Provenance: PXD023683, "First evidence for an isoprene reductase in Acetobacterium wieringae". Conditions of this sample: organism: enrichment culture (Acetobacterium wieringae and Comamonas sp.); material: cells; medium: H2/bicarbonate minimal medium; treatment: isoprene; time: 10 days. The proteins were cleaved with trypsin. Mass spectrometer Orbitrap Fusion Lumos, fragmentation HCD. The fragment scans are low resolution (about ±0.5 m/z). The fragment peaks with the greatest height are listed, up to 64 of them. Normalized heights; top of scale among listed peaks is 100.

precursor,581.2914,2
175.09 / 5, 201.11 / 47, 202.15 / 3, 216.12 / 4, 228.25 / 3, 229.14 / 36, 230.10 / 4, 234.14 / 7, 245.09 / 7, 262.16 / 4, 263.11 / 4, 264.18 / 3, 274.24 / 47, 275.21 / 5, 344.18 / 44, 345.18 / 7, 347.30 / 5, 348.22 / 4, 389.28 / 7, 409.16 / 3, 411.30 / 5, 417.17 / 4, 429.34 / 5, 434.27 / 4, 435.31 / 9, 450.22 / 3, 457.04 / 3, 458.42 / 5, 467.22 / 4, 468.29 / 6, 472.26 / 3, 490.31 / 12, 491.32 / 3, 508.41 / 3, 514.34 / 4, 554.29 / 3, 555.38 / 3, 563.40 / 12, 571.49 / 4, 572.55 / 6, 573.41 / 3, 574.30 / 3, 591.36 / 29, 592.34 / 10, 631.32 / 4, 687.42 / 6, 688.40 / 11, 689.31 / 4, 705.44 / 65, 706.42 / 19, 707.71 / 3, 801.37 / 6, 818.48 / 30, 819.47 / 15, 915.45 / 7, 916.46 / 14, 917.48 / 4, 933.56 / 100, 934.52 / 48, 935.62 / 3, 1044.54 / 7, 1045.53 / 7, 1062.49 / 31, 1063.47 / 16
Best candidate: VEDLNTTDVR (0.99)
Calculated mass: 1160.5673 Da | Error: +0.8 ppm | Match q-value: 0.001 | Neutral mass: 1160.568 Da | Termini: one end was not made by the enzyme
Explained peaks:
- 175.09: y1+
- 274.24: y2+
- 389.28: y3+
- 490.31: y4+
- 591.36: y5+
- 705.44: y6+
- 818.48: y7+
- 933.56: y8+
- 1062.49: y9+
- 229.14: b2+
- 344.18: b3+
- 472.26: y4-H2O+
- 687.42: y6-H2O+
- 688.40: y6-NH3+
- 801.37: y7-NH3+
- 915.45: y8-H2O+
- 916.46: y8-NH3+
- 1044.54: y9-H2O+
- 1045.53: y9-NH3+
- 554.29: b5-NH3+
- 201.11: a2+
- 429.34: a4+
- 491.32: y4+ isotope
- 592.34: y5+ isotope
- 689.31: y6-NH3+ isotope
- 706.42: y6+ isotope
- 819.47: y7+ isotope
- 917.48: y8-NH3+ isotope
- 934.52: y8+ isotope
- 1063.47: y9+ isotope